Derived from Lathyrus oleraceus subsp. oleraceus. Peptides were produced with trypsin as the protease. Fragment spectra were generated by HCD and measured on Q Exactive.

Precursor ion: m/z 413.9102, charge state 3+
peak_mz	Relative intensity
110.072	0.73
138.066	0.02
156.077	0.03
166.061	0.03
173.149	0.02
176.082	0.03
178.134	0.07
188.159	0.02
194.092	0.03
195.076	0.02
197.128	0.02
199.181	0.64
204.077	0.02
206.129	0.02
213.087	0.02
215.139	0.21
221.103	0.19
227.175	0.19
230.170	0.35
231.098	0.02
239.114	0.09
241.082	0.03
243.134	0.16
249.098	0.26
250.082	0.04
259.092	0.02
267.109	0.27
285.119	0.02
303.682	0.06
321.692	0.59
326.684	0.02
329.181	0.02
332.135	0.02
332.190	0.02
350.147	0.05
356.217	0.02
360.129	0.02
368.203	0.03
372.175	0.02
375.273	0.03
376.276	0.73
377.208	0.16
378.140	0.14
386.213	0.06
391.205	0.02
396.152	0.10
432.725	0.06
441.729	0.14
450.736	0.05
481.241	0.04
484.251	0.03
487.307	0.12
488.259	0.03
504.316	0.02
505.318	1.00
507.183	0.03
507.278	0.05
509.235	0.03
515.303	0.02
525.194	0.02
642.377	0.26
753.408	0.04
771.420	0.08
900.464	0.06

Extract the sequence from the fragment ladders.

The precursor has m/z 413.9102 and charge 3+, which gives a neutral mass of 1238.709 Da.

y ladder (C-terminus first), start = water + proton (19.018):
y1 376.276: +357.258 = K(+229.16)
y2 505.318: +129.042 = E
y3 642.377: +137.059 = H
y4 771.420: +129.043 = E
y5 900.464: +129.044 = E
Remaining mass between the last y ion and MH+: 339.25 = unidentified residues

Putting the steps together: [gap 339.25]EEHEK[+229.1629]. This is not a full sequence.

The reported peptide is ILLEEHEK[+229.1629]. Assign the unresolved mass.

ILL weighs 339.252, for the gap of 339.25.
Its calculated mass is 1238.707 Da, and the precursor gives 1238.709.

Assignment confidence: very high
Peak identities: 110.072 = imm(H), 199.181 = a2, 215.139 = internal LE-CO, 227.175 = b2, 230.170 = tag ion, 231.098 = internal EE-CO, 239.114 = internal EH-CO, 241.082 = internal EE-H2O, 243.134 = internal LE, 249.098 = internal EH-H2O, 259.092 = internal EE, 267.109 = internal EH, 321.692 = y3 2+, 356.217 = internal LLE, 368.203 = b6 2+, 372.175 = internal LEE, 376.276 = y1, 377.208 = y4-H2O 2+, 378.140 = internal EEH-H2O, 386.213 = y4 2+, 396.152 = internal EEH, 432.725 = b7 2+, 441.729 = y5-H2O 2+, 450.736 = y5 2+, 487.307 = y2-H2O, 505.318 = y2, 507.278 = y6 2+, 509.235 = internal LEEH, 525.194 = internal EEHE, 642.377 = y3, 753.408 = y4-H2O, 771.420 = y4, 900.464 = y5